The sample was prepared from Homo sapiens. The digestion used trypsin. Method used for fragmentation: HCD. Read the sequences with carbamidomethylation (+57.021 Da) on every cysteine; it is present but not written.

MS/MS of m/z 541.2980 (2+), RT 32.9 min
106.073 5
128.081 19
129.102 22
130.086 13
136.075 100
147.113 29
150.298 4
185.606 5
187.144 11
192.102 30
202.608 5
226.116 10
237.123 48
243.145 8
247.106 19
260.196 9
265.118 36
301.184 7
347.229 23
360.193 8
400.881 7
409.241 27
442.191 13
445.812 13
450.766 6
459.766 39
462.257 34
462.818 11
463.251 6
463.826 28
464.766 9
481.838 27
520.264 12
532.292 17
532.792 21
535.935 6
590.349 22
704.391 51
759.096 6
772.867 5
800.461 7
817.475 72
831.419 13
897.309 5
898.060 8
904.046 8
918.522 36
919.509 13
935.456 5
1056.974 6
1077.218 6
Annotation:
| m/z | ion |
|---|---|
| 147.113 | y1 |
| 260.196 | y2 |
| 347.229 | y3 |
| 462.257 | y4 |
| 590.349 | y5 |
| 704.391 | y6 |
| 817.475 | y7 |
| 409.241 | y7²⁺ |
| 918.522 | y8 |
| 459.766 | y8²⁺ |
| 265.118 | b2 |
| 129.102 | y1-H2O |
| 130.086 | y1-NH3 |
| 247.106 | b2-H2O |
| 360.193 | b3-H2O |
| 237.123 | a2 |
| 532.292 | parent-H2O²⁺ |
| 243.145 | NK internal |
| 136.075 | immonium Y |
| 532.792 | parent-H2O²⁺ iso1 |
Peptide: YTLNKN[+0.9840]SLK
ID confidence: secure
Elemental formula: C48H80N12O16
Mass error: -0.1 ppm
Matched intensity: 67%
Species: Homo sapiens
Precursor neutral mass: 1080.581 Da
Order not fixed by the main ion series: none